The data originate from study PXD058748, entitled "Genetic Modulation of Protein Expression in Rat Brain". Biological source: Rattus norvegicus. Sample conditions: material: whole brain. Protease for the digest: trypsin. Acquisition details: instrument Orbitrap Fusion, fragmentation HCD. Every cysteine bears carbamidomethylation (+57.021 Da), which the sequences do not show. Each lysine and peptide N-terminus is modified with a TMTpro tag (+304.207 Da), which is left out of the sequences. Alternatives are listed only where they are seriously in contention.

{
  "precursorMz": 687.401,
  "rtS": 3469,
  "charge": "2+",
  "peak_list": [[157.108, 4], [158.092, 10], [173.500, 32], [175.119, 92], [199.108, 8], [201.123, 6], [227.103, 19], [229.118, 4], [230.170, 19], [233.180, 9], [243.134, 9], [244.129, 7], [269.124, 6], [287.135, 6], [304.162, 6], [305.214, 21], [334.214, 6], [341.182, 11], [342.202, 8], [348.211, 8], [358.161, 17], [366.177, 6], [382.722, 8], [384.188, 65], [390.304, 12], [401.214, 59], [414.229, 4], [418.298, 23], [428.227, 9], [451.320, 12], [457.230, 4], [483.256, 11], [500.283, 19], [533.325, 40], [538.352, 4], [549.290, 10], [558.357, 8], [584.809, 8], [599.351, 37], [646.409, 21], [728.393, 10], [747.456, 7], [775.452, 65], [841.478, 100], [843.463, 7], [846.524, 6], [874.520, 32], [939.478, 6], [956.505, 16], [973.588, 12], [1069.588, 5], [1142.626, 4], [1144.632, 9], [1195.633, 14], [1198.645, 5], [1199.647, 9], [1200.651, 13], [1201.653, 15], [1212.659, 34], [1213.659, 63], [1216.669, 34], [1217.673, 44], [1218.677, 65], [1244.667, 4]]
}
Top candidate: LDLEVVPER
Confidence in the match: 99%
Calculated mass: 1372.7887 Da
Backbone bonds with an ion: 8 of 8
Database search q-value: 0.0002
Source protein: Phagosome assembly factor 1 (Phaf1, O08654)
Residues the ladder does not order: none
Peaks accounted for:
ion	m/z
y1-18	157.108
y1-17	158.092
y1	175.119
int PE-28	199.108
int DL-28	201.123
int PE	227.103
int DL	229.118
int LE	243.134
y2-17	287.135
y2	304.162
whole tag	305.214
int LEV	342.202
int DLE	358.161
y3-17	384.188
a1	390.304
y3	401.214
b1	418.298
int DLEV	457.230
y4-17	483.256
y4	500.283
b2	533.325
y5	599.351
b3	646.409
y6	728.393
a4	747.456
b4	775.452
y7	841.478
a5	846.524
b5	874.520
y8-17	939.478
y8	956.505
b6	973.588